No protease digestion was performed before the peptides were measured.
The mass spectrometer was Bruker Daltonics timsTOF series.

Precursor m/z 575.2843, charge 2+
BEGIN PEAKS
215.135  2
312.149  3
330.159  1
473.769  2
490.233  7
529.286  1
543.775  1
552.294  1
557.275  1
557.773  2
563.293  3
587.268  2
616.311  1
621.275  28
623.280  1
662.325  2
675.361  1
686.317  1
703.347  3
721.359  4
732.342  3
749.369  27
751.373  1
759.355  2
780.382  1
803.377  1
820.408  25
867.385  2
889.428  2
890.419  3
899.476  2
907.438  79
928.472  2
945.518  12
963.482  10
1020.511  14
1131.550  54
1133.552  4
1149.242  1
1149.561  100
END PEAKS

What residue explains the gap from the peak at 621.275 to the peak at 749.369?
The gap is 128.094, which matches lysine (K), residue mass 128.095.

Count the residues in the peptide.
Its length is 9 residues.

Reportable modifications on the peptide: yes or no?
No reportable modification.

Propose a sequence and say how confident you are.
ELSAKMREW
Certainty: 99%

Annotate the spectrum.
490.233: y3, 621.275: y4, 749.369: y5, 820.408: y6, 907.438: y7, 1020.511: y8, 330.159: b3, 529.286: b5, 732.342: y5-NH3, 803.377: y6-NH3, 889.428: y7-H2O, 890.419: y7-NH3, 312.149: b3-H2O, 928.472: b8-NH3, 215.135: a2, 1149.561: precursor

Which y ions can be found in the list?
y3, y4, y5, y6, y7 and y8.

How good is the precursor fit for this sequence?
Error in ppm: -9.4 (calculated m/z 575.2897).

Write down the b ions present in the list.
b3 and b5.

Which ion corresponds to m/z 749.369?
m/z: 749.369 | Ion: y5 | Description: the last 5 residues (KMREW), charge 1+